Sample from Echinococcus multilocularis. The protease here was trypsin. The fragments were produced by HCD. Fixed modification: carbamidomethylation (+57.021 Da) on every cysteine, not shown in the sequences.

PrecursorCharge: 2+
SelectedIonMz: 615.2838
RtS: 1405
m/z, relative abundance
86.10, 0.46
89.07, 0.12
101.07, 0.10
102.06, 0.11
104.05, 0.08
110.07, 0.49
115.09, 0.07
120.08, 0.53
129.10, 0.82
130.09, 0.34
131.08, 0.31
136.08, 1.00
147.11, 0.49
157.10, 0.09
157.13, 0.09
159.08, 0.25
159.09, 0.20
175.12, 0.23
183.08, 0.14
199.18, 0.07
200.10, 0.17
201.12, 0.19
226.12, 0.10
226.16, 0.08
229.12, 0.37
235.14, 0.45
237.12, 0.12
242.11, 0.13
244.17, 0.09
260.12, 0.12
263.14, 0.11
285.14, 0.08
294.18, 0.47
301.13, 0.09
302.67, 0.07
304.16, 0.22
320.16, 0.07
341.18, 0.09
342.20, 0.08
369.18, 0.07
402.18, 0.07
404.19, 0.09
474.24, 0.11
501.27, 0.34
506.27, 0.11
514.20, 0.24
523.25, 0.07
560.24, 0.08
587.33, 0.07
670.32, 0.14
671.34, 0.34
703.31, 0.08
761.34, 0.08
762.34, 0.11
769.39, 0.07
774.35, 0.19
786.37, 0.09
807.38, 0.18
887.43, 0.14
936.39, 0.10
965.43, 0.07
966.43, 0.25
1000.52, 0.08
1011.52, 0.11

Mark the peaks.
imm(Y) at 136.08 | y1-H2O at 129.10 | imm(F) at 120.08 | imm(H) at 110.07 | y1 at 147.11 | y2 at 294.18 | y1-NH3 at 130.09 | a2 at 131.08 | b2 at 159.08 | int HFND at 514.20 | y6 at 807.38 | y5 at 670.32 | b3-H2O at 242.11 | b3 at 260.12 | b8 at 936.39 | y6 2+ at 404.19 | b5 at 560.24 | y4 at 523.25 | b7-H2O 2+ at 402.18

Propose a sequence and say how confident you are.
SATYHFNDFK [0.99]

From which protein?
Dystrophins A:C:F:G:H (EmuJ_000067800, A0A087VXD5), residues 1368 to 1377.

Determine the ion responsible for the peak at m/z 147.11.
m/z 147.11: y1, the last residue (K), charge 1+.

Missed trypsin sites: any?
No, none.